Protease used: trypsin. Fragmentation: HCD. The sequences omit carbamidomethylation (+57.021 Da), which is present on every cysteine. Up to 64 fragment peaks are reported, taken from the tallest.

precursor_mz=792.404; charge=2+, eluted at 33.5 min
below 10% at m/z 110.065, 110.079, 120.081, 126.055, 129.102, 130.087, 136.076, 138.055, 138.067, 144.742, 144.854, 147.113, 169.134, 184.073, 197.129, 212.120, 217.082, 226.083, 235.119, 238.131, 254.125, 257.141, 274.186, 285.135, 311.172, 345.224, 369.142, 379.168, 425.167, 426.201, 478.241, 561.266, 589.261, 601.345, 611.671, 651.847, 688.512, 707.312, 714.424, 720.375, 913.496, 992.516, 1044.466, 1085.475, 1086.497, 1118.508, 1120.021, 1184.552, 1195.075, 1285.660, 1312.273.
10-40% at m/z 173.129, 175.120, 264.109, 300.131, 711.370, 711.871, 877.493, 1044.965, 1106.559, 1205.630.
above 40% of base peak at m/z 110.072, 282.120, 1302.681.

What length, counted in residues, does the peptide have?
It contains 14 residues.

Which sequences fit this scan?
SGHPVNDYIQQAVR (confident)

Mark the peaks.
immonium H: 110.07
immonium Y: 136.08
internal PV-CO: 169.13
y1: 175.12
internal PV: 197.13
internal HP: 235.12
a3: 254.13
b3-H2O: 264.11
y2: 274.19
b3: 282.12
internal PVN: 311.17
y3: 345.22
b4: 379.17
internal PVND: 426.20
b5: 478.24
internal PVNDY: 589.26
y5: 601.35
y11²⁺: 651.85
b7: 707.31
y12-H2O²⁺: 711.37
y12-H2O²⁺ isotope: 711.87
y6: 714.42
y12²⁺: 720.38
y7: 877.49
y8: 992.52
y9: 1106.56
y10: 1205.63
y11-NH3: 1285.66
y11: 1302.68

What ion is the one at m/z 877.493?
The signal at m/z 877.493 is annotated y7: the last 7 residues (YIQQAVR), charge 1+.

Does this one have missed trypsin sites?
There are none.

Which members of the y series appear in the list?
y1, y2, y3, y5, y6, y7, y8, y9, y10, y11 and y12.

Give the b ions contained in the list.
b3, b4, b5 and b7.